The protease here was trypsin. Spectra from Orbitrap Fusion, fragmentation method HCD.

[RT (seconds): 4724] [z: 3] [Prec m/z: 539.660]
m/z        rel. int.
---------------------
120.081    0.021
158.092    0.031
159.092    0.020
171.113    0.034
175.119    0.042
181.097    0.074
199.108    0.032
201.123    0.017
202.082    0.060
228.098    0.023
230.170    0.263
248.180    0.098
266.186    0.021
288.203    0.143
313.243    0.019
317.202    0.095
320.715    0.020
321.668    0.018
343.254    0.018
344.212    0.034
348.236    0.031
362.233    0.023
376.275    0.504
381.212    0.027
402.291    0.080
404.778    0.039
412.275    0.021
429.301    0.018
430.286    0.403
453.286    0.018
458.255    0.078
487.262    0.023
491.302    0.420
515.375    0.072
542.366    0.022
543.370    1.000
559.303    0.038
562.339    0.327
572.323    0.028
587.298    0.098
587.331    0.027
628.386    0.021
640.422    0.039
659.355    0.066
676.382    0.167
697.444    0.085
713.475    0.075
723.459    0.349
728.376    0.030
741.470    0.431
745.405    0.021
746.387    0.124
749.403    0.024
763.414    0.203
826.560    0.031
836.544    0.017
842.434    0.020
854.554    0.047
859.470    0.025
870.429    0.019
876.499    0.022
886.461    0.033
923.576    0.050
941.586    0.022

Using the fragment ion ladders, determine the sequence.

Precursor record: m/z 539.660 | charge 3+ | neutral mass 1615.958 Da.

The y series goes from the C-terminus, and its starting value is water plus a proton (19.018):
y1 376.275: +357.257 = K(+229.16)
y2 491.302: +115.027 = D
y3 562.339: +71.037 = A
y4 676.382: +114.043 = N
y5 763.414: +87.032 = S
y6 876.499: +113.085 = L/I
From the final y ion to the full peptide (MH+): 740.47 = residues left unassigned

b ions in order from the N-terminus, measured from a proton (1.007):
b1 317.202: +316.195 = S with the terminal +229.16
b2 430.286: +113.084 = L/I
b3 543.370: +113.084 = L/I
b4 640.422: +97.052 = P
b5 741.470: +101.048 = T
b6 854.554: +113.084 = L/I
b7 941.586: +87.032 = S

Assigned peptide [TMT6plex]-SILPTLSNADK[TMT6plex], theoretical mass 1615.955 Da. These steps cannot tell L from I.

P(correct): 99%
Peak assignments: 171.113 int. PT-CO | 181.097 int. PT-H2O | 199.108 int. PT | 201.123 int. LS | 202.082 int. SN | 230.170 tag ion | 317.202 b1 | 376.275 y1 | 402.291 a2 | 412.275 b2-H2O | 430.286 b2 | 491.302 y2 | 515.375 a3 | 543.370 b3 | 562.339 y3 | 640.422 b4 | 659.355 y4-NH3 | 676.382 y4 | 713.475 a5 | 723.459 b5-H2O | 741.470 b5 | 745.405 y5-H2O | 746.387 y5-NH3 | 763.414 y5 | 826.560 a6 | 836.544 b6-H2O | 854.554 b6 | 859.470 y6-NH3 | 876.499 y6 | 923.576 b7-H2O | 941.586 b7